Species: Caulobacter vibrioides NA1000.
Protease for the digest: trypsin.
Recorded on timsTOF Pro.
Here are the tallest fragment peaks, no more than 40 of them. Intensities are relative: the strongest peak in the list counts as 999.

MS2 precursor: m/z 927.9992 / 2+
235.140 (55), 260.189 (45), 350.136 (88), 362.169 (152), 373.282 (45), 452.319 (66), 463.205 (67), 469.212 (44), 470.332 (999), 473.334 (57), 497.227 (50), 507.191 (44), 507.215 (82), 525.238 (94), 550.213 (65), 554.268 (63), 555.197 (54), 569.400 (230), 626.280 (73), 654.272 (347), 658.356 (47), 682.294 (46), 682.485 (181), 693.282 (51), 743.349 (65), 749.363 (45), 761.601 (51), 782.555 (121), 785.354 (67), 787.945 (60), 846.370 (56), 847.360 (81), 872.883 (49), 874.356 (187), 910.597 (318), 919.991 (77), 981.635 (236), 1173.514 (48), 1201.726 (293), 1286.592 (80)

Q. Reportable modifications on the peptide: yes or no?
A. Nope.

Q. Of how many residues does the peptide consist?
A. 16 residues in total.

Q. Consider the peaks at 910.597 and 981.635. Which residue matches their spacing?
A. The gap amounts to 71.038; the matching residue is alanine (A) at residue mass 71.037.

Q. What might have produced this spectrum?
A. FDVYEGYAEVLVPLLK (confidence 99%)

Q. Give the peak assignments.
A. 350.136 int YEG, 362.169 b3, 373.282 y3, 452.319 y4-H2O, 470.332 y4, 507.215 b4-H2O, 525.238 b4, 569.400 y5, 626.280 a5, 654.272 b5, 682.485 y6, 693.282 b6-H2O, 787.945 y14-H2O++, 846.370 a7, 874.356 b7, 910.597 y8, 981.635 y9, 1173.514 b10, 1201.726 y11, 1286.592 b11

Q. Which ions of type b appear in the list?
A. b3, b4, b5, b7, b10 and b11.